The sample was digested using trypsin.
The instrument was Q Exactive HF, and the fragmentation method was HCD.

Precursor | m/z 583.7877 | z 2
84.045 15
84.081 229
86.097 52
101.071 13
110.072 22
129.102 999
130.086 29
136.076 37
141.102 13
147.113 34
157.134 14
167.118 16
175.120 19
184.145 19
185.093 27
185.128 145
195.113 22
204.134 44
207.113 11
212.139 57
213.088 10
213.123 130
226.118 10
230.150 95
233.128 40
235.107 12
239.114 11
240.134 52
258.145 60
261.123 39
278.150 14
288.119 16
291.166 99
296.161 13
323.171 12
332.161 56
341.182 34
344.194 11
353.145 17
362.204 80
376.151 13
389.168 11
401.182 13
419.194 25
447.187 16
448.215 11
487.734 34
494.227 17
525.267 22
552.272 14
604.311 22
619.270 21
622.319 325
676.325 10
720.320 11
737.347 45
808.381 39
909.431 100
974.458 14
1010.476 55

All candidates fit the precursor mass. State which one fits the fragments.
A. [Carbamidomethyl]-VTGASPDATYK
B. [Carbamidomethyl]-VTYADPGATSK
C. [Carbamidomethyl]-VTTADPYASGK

Candidate C. Matches (b and y ions) = 4 for A, 4 for B and 11 for C.

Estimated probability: 0.90
Peak annotations: K-NH3 immonium 84.081; a1 129.102; y1-NH3 130.086; Y immonium 136.076; y1 147.113; internal-DP-CO 185.093; y2 204.134; internal-YA-CO 207.113; internal-DP 213.088; a2 230.150; internal-PY-CO 233.128; internal-YA 235.107; b2-H2O 240.134; b2 258.145; internal-PY 261.123; internal-TAD 288.119; y3 291.166; internal-PYA 332.161; b3-H2O 341.182; y4-H2O 344.194; y4 362.204; internal-DPY 376.151; internal-TTAD 389.168; internal-PYAS 419.194; internal-ADPY 447.187; y5 525.267; y6-H2O 604.311; y6 622.319; y7-NH3 720.320; y7 737.347; y8 808.381; y9 909.431; y10 1010.476